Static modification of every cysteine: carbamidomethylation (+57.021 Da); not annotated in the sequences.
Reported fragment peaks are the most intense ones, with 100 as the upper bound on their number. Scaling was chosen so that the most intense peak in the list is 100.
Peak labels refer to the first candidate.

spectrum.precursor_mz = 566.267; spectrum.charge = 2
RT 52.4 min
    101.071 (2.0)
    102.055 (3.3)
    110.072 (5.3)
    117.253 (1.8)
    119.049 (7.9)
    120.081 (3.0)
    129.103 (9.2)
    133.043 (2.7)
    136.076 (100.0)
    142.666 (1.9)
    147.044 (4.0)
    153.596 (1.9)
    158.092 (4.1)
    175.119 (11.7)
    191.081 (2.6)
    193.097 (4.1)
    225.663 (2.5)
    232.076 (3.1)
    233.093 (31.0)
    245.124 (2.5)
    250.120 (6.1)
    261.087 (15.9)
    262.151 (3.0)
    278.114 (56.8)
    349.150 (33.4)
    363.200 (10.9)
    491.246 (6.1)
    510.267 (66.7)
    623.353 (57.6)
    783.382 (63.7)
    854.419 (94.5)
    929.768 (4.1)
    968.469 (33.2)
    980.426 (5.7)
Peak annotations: 175.119 y1 +R; 262.151 y2 +S; 363.200 y3 +T; 510.267 y4 +F; 623.353 y5 +I; 783.382 y6 +C; 854.419 y7 +A; 968.469 y8 +N; 278.114 b2 +YN; 349.150 b3 +A; 158.092 y1-NH3; 245.124 y2-NH3; 261.087 b2-NH3; 250.120 a2; 232.076 internal AC; 120.081 immonium F; 133.043 immonium C(cam); 136.076 immonium Y
Possible peptides:
1. YNACIFTSR, 99%
Mods: only the fixed ones | Backbone bonds with an ion: 8 of 8 | Protein match: MIP05510p (CG12973, Q9VP43) | Residues: 406-414 | Observed mass: 1130.519 Da | Residues whose order the peaks leave open: none

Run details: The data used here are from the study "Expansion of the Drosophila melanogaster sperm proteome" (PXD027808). Taxonomy: Drosophila melanogaster. The sample: strain: w1118; material: sperm from seminal vesicles; time: 7 days old; medium: cornmeal medium. Digestion enzyme: trypsin. Data were collected on Q Exactive.